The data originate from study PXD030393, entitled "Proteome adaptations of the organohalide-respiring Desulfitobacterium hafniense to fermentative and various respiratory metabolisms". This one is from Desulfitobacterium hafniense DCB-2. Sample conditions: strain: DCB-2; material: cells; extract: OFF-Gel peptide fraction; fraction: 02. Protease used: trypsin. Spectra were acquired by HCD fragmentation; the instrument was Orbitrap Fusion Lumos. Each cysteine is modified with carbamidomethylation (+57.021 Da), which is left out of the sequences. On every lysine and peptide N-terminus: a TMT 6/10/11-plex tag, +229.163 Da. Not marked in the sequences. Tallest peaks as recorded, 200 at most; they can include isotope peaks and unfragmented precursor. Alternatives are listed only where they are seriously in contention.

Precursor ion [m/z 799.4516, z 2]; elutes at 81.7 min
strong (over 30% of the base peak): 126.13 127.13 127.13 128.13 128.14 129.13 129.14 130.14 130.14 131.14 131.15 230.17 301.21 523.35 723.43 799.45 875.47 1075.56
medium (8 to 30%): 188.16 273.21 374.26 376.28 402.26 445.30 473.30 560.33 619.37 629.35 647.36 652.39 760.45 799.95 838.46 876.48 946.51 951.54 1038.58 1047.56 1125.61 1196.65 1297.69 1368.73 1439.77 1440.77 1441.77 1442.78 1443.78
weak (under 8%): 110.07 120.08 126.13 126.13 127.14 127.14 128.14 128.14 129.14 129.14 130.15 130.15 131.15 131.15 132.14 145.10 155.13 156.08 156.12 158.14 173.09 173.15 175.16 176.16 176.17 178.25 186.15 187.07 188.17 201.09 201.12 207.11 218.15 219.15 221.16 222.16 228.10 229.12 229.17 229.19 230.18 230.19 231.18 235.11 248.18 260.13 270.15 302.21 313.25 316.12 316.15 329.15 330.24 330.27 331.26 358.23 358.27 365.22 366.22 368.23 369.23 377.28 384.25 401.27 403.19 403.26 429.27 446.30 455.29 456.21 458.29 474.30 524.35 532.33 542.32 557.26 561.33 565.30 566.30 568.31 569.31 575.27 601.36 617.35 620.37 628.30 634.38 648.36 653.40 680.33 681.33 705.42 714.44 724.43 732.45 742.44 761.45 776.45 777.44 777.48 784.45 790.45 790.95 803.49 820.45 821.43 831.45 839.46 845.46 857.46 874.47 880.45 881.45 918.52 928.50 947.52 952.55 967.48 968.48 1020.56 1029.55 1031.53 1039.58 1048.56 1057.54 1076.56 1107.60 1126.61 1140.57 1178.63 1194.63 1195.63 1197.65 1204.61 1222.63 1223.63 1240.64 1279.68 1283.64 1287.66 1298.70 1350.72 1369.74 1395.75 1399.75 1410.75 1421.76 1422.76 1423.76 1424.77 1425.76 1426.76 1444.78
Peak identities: imm F at 120.08, reporter at 126.13, reporter at 126.13, reporter at 126.13, reporter at 127.13, reporter at 127.13, reporter at 127.14, reporter at 127.14, reporter at 128.13, reporter at 128.14, reporter at 128.14, reporter at 128.14, reporter at 129.13, reporter at 129.14, reporter at 129.14, reporter at 129.14, reporter at 130.14, reporter at 130.14, reporter at 130.15, reporter at 130.15, reporter at 131.14, reporter at 131.15, reporter at 131.15, reporter at 131.15, int(TA-CO) at 145.10, int(TA) at 173.09, int(DA) at 187.07, int(AE) at 201.09, int(SL) at 201.12, int(LD) at 229.12, tag ion at 230.17, tag ion iso1 at 231.18, int(TAS) at 260.13, a1 at 273.21, b1 at 301.21, b1 iso1 at 302.21, int(DAE) at 316.12, int(SLD) at 316.15, y1-H2O at 358.27, a2 at 374.26, y1 at 376.28, y1 iso1 at 377.28, b2-H2O at 384.25, b2 at 402.26, int(SSLD) at 403.19, b2 iso1 at 403.26, a3 at 445.30, a3 iso1 at 446.30, b3-H2O at 455.29, b3 at 473.30, b3 iso1 at 474.30, y2 at 523.35, y2 iso1 at 524.35, a4 at 532.33, b4-H2O at 542.32, b4 at 560.33, b4 iso1 at 561.33, a5 at 619.37, a5 iso1 at 620.37, b5-H2O at 629.35, y3-H2O at 634.38, b5 at 647.36, b5 iso1 at 648.36, y3 at 652.39, y3 iso1 at 653.40, y4-H2O at 705.42, y4 at 723.43, y4 iso1 at 724.43, a6 at 732.45, b6-H2O at 742.44, b6 at 760.45, b6 iso1 at 761.45, prec-H2O++ at 790.45, prec-H2O++ iso1 at 790.95, prec++ at 799.45, prec++ iso1 at 799.95, y5-H2O at 820.45, y5-NH3 at 821.43, y5 at 838.46, y5 iso1 at 839.46, b7-H2O at 857.46, b7 at 875.47, b7 iso1 at 876.48, a8 at 918.52, b8-H2O at 928.50, b8 at 946.51, b8 iso1 at 947.52, y6 at 951.54, y6 iso1 at 952.55, y7-H2O at 1020.56, y7 at 1038.58, y7 iso1 at 1039.58, a9 at 1047.56, a9 iso1 at 1048.56, b9-H2O at 1057.54, b9 at 1075.56, b9 iso1 at 1076.56, y8-H2O at 1107.60, y8 at 1125.61, y8 iso1 at 1126.61, y9-H2O at 1178.63, a10 at 1194.63, a10 iso1 at 1195.63, y9 at 1196.65, y9 iso1 at 1197.65, b10-H2O at 1204.61, b10 at 1222.63, b10 iso1 at 1223.63, y10-H2O at 1279.68, y10 at 1297.69, y10 iso1 at 1298.70
Putative IDs:
- ATASSLDAEFK [0.99]
Formula: C65[13C]8H118N14[15N]2O23 | Intensity explained: 85% | Measured neutral mass: 1596.889 Da | Termini: one end was not made by the enzyme | Order taken from the database: none